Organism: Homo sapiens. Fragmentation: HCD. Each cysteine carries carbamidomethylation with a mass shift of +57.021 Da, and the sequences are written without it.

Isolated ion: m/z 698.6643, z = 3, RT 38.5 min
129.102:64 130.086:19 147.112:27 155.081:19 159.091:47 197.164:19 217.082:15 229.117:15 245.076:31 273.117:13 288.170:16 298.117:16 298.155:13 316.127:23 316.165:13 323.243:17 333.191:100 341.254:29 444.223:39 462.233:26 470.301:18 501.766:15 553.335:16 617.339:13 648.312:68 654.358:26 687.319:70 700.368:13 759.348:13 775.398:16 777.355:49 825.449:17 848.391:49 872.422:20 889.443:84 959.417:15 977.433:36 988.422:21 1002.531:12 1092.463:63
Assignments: 129.102 (y1-H2O), 130.086 (y1-NH3), 147.112 (y1), 159.091 (W immonium), 217.082 (int. DE-CO), 229.117 (int. ID), 245.076 (int. DE), 273.117 (int. TGN), 298.117 (int. EW-H2O), 316.127 (int. EW), 316.165 (y2-NH3), 323.243 (b3-H2O), 333.191 (y2), 341.254 (b3), 444.223 (y3-H2O), 462.233 (y3), 470.301 (b4), 501.766 (b9²⁺), 553.335 (b5-CH4SO), 648.312 (y4), 700.368 (b6-H2O), 759.348 (y5-H2O), 775.398 (b7), 777.355 (y5), 825.449 (b8-CH4SO), 848.391 (y6), 872.422 (b8-NH3), 889.443 (b8), 959.417 (y7-H2O), 977.433 (y7), 1002.531 (b9), 1092.463 (y8)
Matches: {"KVLEM[Oxidation]TGNIDEAEWEWK": 0.99}
Calculated mass: 2092.9776 Da | Mass error: -3.1 ppm | Source protein: Cholinesterase (BCHE, P06276) | Neutral mass: 2092.971 Da